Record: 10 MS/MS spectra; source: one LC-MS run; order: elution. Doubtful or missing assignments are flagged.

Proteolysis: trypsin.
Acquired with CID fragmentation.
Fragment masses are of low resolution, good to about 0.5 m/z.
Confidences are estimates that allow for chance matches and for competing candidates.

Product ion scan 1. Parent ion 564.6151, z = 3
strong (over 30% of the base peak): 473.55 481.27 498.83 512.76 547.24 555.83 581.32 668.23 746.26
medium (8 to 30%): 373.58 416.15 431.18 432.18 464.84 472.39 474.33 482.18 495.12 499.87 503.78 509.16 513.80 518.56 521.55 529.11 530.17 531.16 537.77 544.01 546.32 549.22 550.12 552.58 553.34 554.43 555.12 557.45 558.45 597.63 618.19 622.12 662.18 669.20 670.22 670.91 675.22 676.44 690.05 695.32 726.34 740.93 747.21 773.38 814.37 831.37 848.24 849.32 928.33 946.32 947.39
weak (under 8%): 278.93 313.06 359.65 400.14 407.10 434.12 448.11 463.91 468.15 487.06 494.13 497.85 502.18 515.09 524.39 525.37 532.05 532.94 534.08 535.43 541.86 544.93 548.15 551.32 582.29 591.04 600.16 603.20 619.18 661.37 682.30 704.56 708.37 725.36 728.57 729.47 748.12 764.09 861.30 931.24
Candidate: KALSSMGAN[Deamidated]YSSYLAK [0.98]
Modifications: deamidation on N9
Mass error: -0.1 ppm
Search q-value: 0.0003
Measured neutral mass: 1690.823 Da
Assignments: 668.23 = y6, 512.76 = b10++, 473.55 = y8++, 581.32 = y5, 746.26 = b8, 547.24 = b11-H2O++, 669.20 = y6 isotope, 946.32 = y8, 373.58 = b8++, 747.21 = b8 isotope, 537.77 = y10++, 509.16 = y9++, 618.19 = b6, 831.37 = y7, 431.18 = b9++, 947.39 = y8 isotope, 675.22 = b7, 773.38 = b15++ or y15-H2O++, 582.29 = y5 isotope, 603.20 = y11++, 861.30 = b9, 494.13 = y4, 400.14 = b4, 619.18 = b6 isotope

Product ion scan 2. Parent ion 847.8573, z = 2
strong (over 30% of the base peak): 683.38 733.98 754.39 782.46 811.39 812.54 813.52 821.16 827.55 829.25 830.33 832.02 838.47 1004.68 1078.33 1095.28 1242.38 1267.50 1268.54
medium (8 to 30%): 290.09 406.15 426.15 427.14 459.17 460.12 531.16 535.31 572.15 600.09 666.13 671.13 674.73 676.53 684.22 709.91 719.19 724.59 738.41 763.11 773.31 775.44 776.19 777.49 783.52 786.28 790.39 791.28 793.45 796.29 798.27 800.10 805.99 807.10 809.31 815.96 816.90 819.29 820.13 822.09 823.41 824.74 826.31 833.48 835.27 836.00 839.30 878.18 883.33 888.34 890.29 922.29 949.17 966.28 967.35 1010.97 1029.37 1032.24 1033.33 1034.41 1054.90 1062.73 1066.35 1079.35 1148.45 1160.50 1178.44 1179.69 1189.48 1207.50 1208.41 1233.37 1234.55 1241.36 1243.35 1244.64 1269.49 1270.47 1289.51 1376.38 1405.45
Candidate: FAAYFQQ[Deamidated]GDMESN[Deamidated]GK [0.65]; alternatively FAAYFQ[Deamidated]QGDMESN[Deamidated]GK [0.30]
The fragments leave the site open.
Measured neutral mass: 1693.700 Da
Assignments (top candidate): 1242.38 = y11, 1095.28 = y10, 1078.33 = y10-NH3, 1243.35 = y11 isotope, 666.13 = y6, 1405.45 = y12, 572.15 = a5, 967.35 = y9, 406.15 = y4, 1029.37 = b9, 1079.35 = y10-NH3 isotope, 290.09 = b3, 1376.38 = b12, 1289.51 = b11, 600.09 = b5

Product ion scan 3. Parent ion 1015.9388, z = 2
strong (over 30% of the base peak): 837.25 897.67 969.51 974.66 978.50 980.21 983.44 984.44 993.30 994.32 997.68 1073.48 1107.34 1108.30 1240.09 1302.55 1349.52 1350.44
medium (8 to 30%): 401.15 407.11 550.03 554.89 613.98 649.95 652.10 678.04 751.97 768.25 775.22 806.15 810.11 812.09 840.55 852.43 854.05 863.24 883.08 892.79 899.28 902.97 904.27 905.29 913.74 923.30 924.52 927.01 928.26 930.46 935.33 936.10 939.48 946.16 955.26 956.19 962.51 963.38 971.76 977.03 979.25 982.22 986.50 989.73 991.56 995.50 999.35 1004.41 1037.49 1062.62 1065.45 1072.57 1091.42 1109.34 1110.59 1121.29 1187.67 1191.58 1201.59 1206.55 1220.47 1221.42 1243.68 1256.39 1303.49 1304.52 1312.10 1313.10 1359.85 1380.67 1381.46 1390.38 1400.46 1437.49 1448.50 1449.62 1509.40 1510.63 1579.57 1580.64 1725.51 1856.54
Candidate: YDATMVEINPM[Oxidation]VEDSDGK picked at isotope +1 [0.70]; alternatively other [0.30]
Measured neutral mass: 2029.863 Da (M+1 peak)
Assignments: 1107.34 = y10, 993.30 = y9, 1349.52 = y12, 1108.30 = y10 isotope, 994.32 = y9 isotope, 1350.44 = y12 isotope, 1220.47 = y11, 1448.50 = y13, 1037.49 = b9, 923.30 = b8, 1449.62 = y13 isotope, 1221.42 = y11 isotope, 810.11 = b7, 1380.67 = b12, 905.29 = b8-H2O, 1579.57 = y14

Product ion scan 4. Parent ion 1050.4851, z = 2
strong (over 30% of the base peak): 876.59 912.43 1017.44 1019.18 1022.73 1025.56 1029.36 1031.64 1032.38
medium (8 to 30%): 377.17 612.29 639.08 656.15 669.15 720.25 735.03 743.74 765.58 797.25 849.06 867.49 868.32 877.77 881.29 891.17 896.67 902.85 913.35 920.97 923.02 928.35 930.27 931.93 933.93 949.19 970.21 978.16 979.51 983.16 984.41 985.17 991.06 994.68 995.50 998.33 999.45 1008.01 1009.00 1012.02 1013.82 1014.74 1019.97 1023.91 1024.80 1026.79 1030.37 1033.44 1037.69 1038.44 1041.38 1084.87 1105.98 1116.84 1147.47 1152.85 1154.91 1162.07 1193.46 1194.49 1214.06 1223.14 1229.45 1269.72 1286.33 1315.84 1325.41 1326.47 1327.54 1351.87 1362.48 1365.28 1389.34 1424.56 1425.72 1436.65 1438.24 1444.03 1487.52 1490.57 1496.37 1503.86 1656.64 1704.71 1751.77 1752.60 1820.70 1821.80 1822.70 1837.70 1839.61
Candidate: EFAPTEVNDIWKYEDDK picked at isotope +1 [0.99]
Modifications: none
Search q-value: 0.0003
Measured neutral mass: 2098.956 Da (M+1 peak)
Assignments: 876.59 = y14++, 912.43 = y15++, 1325.41 = y10, 669.15 = y5, 1326.47 = y10 isotope, 1751.77 = y14, 1194.49 = y9-NH3, 1837.70 = b15, 377.17 = y3, 797.25 = y6, 1752.60 = y14 isotope, 1424.56 = y11, 1704.71 = b14-H2O

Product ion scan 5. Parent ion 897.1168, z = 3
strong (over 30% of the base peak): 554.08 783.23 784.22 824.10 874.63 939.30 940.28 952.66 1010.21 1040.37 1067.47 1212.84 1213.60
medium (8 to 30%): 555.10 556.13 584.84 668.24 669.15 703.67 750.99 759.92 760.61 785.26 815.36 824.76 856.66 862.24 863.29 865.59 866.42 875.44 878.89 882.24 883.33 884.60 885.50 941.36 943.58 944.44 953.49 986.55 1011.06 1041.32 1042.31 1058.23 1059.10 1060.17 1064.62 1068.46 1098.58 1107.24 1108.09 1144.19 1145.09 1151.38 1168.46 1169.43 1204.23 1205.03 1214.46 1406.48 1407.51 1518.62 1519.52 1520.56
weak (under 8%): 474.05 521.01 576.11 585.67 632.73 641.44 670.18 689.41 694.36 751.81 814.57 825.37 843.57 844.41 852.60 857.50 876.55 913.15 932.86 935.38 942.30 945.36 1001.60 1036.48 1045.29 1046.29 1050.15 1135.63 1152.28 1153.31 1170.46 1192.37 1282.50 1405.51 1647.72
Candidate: no confident match
Measured neutral mass: 2688.329 Da

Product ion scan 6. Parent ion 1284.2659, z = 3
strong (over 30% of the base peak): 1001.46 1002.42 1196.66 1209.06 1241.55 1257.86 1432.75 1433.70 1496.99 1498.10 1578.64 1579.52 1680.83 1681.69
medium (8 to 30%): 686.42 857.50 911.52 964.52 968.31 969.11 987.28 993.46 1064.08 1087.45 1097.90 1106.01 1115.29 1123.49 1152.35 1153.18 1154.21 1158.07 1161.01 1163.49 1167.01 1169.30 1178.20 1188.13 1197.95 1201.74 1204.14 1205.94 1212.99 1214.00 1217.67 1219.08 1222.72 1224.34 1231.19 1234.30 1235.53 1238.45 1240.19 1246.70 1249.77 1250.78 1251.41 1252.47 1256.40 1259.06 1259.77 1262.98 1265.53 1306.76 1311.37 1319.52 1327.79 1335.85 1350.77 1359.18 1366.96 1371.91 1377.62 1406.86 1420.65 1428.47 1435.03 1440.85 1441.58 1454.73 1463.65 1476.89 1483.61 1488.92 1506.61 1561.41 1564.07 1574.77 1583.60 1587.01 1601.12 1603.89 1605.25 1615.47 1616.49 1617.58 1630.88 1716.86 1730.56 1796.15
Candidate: M[Oxidation]NEVGFYEPFMDEPN[Deamidated]VIPNKPYTEEELVEFVK [0.10]; alternatively M[Oxidation]N[Deamidated]EVGFYEPFMDEPNVIPNKPYTEEELVEFVK [0.10]; alternatively M[Oxidation]NEVGFYEPFMDEPNVIPNKPYTEEELVEFVK picked at isotope +1 [0.05]; alternatively other [0.75]
Measured neutral mass: 3849.776 Da
Assignments (top candidate): 1681.69 = y28++, 968.31 = y16++ or b8-H2O, 1123.49 = y19++, 1222.72 = y10, 1188.13 = y20++, 1064.08 = b18++, 1311.37 = y22++

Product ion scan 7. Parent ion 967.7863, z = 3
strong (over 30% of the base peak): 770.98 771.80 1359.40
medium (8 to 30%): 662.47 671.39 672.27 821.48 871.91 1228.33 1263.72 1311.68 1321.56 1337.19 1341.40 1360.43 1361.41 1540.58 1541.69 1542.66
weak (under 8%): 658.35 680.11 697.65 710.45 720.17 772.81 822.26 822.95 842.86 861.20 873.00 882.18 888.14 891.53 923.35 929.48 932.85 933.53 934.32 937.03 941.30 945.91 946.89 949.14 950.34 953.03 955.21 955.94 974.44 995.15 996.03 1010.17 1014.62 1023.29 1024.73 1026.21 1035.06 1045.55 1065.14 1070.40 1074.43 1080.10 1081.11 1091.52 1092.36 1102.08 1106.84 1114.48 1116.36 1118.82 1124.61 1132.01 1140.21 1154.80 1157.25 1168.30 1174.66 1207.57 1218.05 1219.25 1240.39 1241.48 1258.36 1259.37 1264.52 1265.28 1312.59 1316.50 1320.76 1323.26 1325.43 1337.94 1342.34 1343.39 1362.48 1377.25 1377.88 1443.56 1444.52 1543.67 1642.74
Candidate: DYWTYHGSFTTPPCEECIVWLLLK [0.90]
Modifications: none
Mass error: -6.3 ppm
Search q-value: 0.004
Measured neutral mass: 2900.337 Da
Assignments: 1359.40 = b11, 1360.43 = b11 isotope, 671.39 = b11-H2O++, 1321.56 = b22++, 1341.40 = b11-H2O, 1342.34 = b11-H2O isotope, 1157.25 = b9, 1258.36 = b10

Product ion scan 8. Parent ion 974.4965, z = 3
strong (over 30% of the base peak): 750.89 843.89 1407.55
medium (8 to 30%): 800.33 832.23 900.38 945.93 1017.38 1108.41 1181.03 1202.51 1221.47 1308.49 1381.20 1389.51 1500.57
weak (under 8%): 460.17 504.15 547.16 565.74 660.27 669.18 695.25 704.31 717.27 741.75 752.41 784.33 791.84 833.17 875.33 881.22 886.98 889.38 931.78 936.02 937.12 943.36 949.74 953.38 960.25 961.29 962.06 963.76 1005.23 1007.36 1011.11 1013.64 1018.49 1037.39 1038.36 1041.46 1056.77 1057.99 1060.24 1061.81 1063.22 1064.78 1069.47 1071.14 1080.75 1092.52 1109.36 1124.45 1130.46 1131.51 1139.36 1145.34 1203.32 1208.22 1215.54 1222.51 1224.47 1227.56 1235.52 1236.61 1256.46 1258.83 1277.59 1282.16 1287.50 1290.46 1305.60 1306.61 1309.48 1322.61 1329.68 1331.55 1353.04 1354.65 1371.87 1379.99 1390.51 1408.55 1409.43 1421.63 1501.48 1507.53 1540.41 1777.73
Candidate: GLYGINEDIFLSVPC[Carbamidomethyl]ILGQN[Deamidated]GISDVVK [0.85]; alternatively other [0.15]
Modifications: carbamidomethylation on C15 and deamidation on N20
Mass error: -7.4 ppm
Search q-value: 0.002
Measured neutral mass: 2920.468 Da
Assignments: 750.89 = y14++, 843.89 = y16++, 800.33 = y15++, 900.38 = y17++, 1017.38 = y10, 1500.57 = y14, 832.23 = y8, 547.16 = y5, 460.17 = y4, 1130.46 = y11, 504.15 = b5, 1501.48 = y14 isotope, 1018.49 = y10 isotope, 741.75 = y14-H2O++, 1421.63 = b13, 1305.60 = b12-NH3, 1306.61 = b12-NH3 isotope, 660.27 = y6, 833.17 = y8 isotope, 1322.61 = b12, 1131.51 = y11 isotope

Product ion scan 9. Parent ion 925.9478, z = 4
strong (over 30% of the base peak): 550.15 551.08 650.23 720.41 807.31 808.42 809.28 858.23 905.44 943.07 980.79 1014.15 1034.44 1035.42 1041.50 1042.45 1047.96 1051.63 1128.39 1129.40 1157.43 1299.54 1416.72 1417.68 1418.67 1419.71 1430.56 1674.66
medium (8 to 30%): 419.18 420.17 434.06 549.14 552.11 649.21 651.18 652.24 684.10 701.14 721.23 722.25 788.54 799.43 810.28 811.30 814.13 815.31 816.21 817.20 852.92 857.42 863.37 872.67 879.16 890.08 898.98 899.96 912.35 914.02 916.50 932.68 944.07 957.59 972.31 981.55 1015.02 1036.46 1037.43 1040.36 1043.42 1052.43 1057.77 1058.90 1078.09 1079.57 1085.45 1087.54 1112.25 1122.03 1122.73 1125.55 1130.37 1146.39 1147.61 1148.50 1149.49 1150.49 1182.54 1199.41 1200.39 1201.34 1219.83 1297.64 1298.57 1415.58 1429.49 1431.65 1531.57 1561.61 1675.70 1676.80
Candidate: ASSHSTDLMEAMAMGSVEASYKCLAAALIVLTESGR [0.50]; alternatively other [0.50]
Measured neutral mass: 3699.762 Da
Assignments: 1014.15 = b30+++, 1416.72 = y14, 1051.63 = b31+++, 1041.50 = b10-H2O or y10-NH3, 1047.96 = y20++, 1129.40 = y11, 905.44 = b27+++, 1128.39 = b33+++, 858.23 = b25+++ or y25+++, 1157.43 = b34+++, 549.14 = y5, 1085.45 = b32+++, 799.43 = b8, 912.35 = b9-H2O, 1078.09 = y31+++

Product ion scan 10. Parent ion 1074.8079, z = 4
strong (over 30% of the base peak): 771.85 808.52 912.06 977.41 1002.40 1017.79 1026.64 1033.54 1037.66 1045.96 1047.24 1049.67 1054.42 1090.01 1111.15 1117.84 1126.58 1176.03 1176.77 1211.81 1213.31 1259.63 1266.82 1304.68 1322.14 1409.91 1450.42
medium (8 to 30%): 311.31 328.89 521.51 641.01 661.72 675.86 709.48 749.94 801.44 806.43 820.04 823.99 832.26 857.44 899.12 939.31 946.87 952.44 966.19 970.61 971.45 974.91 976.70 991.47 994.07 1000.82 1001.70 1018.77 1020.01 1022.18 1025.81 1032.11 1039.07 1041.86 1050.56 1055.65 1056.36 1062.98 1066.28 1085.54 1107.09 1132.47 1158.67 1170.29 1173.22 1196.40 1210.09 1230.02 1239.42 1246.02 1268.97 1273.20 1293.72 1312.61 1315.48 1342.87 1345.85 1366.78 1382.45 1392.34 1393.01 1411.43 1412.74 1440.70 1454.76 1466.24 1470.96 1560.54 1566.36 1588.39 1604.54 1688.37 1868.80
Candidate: LDEFGEQLSKVISLICVAVWLINIGHFNDPVHGGSWFR [0.90]
Modifications: none
Mass error: +0.8 ppm
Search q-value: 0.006
Measured neutral mass: 4295.202 Da
Assignments: 1126.58 = y19++, 1211.81 = y21++, 1017.79 = y27+++, 1033.54 = y18++, 1047.24 = b28+++, 808.52 = y21+++, 1176.03 = y20++, 1002.40 = b9-NH3, 709.48 = y6, 1107.09 = b20-H2O++, 1312.61 = y23++, 991.47 = a9, 1342.87 = b24++, 801.44 = b7-H2O